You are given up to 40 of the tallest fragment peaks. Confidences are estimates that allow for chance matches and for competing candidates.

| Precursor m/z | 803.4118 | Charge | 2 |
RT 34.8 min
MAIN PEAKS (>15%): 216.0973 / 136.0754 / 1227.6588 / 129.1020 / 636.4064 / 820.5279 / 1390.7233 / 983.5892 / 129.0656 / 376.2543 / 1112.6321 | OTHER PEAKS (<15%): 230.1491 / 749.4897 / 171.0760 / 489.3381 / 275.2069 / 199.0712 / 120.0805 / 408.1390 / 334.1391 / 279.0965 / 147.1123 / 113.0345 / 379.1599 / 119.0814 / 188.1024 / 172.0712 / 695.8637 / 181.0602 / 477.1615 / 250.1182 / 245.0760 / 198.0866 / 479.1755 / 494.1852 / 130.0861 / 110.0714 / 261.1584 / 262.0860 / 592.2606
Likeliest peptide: TNYDEYAIFLTKK, secure
Elemental formula: C75H112N16O23
Theoretical neutral mass: 1604.8086 Da
Error: +0.3 ppm
Intensity explained: 84%
Bond coverage: 11 of 12
Protein match: Protein AMBP (AMBP, P02760)
Protein positions: 125-137
Organism: Homo sapiens
Observed mass: 1604.809 Da
Stretches of unproven order: T1-N2
Annotation: imm. F 120.0805, y1-H2O 129.1020, y1-NH3 130.0861, imm. Y 136.0754, y1 147.1123, a2 188.1024, b2-H2O 198.0866, b2-NH3 199.0712, b2 216.0973, internal TK 230.1491, internal DE 245.0760, internal IF 261.1584, y2 275.2069, internal YD 279.0965, y3 376.2543, b3 379.1599, internal YDE 408.1390, b4-NH3 477.1615, internal DEYA 479.1755, y4 489.3381, b4 494.1852, y5 636.4064, y11²⁺ 695.8637, y6 749.4897, y7 820.5279, y8 983.5892, y9 1112.6321, y10 1227.6588, y11 1390.7233

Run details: The sample analysed here came from Homo sapiens. The study characterises the normal human urinary proteome and endogenous peptidome as a reference for biomarker discovery. Urine from six healthy individuals was separated by ultrafiltration into a protein fraction and an endogenous peptide fraction, which were each fractionated and analysed by LC-MS/MS in duplicate injections. Sample details: material: urine; clinical group: healthy; extract: protein fraction (ultrafiltration retentate, digested); fraction: fraction 6; method: LC-MS/MS, Q Exactive. These are HCD spectra.